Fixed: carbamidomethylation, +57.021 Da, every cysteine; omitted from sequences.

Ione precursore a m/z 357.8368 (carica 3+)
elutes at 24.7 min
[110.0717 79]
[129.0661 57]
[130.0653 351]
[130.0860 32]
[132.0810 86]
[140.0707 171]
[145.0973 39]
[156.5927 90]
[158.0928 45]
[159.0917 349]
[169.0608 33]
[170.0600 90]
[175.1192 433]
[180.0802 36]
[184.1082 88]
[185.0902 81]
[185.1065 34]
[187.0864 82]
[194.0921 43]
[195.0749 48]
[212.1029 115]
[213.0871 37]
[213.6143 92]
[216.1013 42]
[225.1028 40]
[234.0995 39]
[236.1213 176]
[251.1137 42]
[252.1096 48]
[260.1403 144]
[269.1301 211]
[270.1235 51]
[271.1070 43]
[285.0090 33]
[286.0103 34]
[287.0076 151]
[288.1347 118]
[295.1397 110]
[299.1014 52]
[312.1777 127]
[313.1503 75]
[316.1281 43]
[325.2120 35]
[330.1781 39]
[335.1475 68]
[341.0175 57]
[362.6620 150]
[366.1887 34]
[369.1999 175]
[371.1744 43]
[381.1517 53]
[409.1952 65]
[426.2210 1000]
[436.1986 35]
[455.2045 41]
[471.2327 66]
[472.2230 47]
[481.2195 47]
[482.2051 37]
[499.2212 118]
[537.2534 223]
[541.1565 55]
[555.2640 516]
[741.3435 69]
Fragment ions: 175.1192 -> y1+ +R, 312.1777 -> y2+ +H, 156.5927 -> y2++, 369.1999 -> y3+ +G, 426.2210 -> y4+ +G, 213.6143 -> y4++, 555.2640 -> y5+ +E, 741.3435 -> y6+ +W, 371.1744 -> y6++, 472.2230 -> y8++ +TT, 158.0928 -> y1-NH3+, 409.1952 -> y4-NH3+, 537.2534 -> y5-H2O+, 269.1301 -> y5-H2O++, 362.6620 -> y6-NH3++, 212.1029 -> b2-H2O+, 213.0871 -> b2-NH3+, 313.1503 -> b3-H2O+, 252.1096 -> int. GGH, 260.1403 -> int. TW-CO, 270.1235 -> int. TW-H2O, 288.1347 -> int. TW, 316.1281 -> int. WE, 381.1517 -> int. EGGH, 110.0717 -> immonium H, 159.0917 -> immonium W
Top hit: QTTWEGGHR
Est. probability: 99%
Formula: C45H66N16O15
Mass error: -0.7 ppm
Bond coverage: 7 of 8
Observed mass: 1070.489 Da
Order taken from the database: none

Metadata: The sample was sourced from Homo sapiens. Cleaved with trypsin. The technique used to fragment the peptides was HCD.